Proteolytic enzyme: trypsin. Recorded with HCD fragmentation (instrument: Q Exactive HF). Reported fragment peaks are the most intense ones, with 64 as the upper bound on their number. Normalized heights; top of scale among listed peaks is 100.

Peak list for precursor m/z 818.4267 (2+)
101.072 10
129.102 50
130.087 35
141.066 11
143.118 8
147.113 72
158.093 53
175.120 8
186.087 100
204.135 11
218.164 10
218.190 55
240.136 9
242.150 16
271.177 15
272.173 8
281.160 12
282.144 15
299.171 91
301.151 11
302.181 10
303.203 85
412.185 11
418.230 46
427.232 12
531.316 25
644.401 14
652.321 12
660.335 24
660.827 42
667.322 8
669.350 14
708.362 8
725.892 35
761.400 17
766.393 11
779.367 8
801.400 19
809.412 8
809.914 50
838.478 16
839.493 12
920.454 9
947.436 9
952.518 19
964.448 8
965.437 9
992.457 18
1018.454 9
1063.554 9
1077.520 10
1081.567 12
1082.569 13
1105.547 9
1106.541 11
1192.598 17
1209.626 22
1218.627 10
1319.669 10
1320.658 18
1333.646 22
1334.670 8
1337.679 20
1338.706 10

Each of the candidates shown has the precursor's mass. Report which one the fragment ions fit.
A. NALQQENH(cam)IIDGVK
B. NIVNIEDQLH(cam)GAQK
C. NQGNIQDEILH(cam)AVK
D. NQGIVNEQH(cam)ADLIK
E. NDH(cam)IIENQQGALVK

The answer is A, NALQQENH(cam)IIDGVK. How many b and y ions match? 21 for A, 2 for B, 2 for C, 3 for D and 3 for E.

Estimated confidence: probable
Annotation: 101.07 imm(Q), 129.10 y1-H2O, 130.09 y1-NH3, 147.11 y1, 158.09 a2, 186.09 b2, 242.15 int(LQ), 271.18 a3, 281.16 b3-H2O, 282.14 b3-NH3, 299.17 b3, 303.20 y3, 418.23 y4, 427.23 b4, 531.32 y5, 644.40 y6, 660.34 y11-H2O^2+, 660.83 y11-NH3^2+, 667.32 b11^2+, 669.35 y11^2+, 725.89 y12^2+, 761.40 y13^2+, 809.41 p-H2O^2+, 809.91 p-NH3^2+, 838.48 y7, 952.52 y8, 992.46 b8, 1063.55 y9-H2O, 1081.57 y9, 1082.57 y9 13C, 1105.55 b9, 1106.54 b9 13C, 1192.60 y10-NH3, 1209.63 y10, 1218.63 b10, 1319.67 y11-H2O, 1320.66 y11-NH3, 1333.65 b11, 1337.68 y11